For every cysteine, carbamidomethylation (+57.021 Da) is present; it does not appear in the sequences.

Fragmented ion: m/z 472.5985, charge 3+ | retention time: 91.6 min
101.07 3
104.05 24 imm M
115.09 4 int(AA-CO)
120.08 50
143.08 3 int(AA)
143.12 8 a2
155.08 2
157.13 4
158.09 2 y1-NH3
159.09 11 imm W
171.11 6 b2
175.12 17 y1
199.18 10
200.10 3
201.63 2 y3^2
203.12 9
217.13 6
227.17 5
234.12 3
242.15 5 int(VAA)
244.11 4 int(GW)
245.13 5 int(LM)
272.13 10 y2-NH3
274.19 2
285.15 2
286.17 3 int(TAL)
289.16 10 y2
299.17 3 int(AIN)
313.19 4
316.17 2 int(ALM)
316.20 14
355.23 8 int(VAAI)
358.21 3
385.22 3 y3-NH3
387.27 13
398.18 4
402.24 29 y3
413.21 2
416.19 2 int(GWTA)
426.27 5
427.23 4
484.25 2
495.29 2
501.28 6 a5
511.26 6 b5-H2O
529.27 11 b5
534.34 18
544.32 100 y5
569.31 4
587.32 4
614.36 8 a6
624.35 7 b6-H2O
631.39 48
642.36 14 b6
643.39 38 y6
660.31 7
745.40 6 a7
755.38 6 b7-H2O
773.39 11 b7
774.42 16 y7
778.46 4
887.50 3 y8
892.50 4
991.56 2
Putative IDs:
- LGWTALMVAAINR (confidence 99%)
Modified residues: none; Molecular formula: C64H106N18O16S; Monoisotopic mass: 1414.7755 Da; Precursor error: -1.3 ppm; Share of listed intensity explained: 62%; Organism: Homo sapiens

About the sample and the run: The analysed material came from Homo sapiens. Recorded for this sample: extract: whole proteome; method: triplex SILAC (light/medium/heavy), basic reversed-phase fractionation, Q Exactive; silac mix: light lenalidomide 1 uM, medium lenalidomide 10 uM, heavy DMSO; fraction: 14. Cleavage enzyme: trypsin. Fragmentation used: HCD.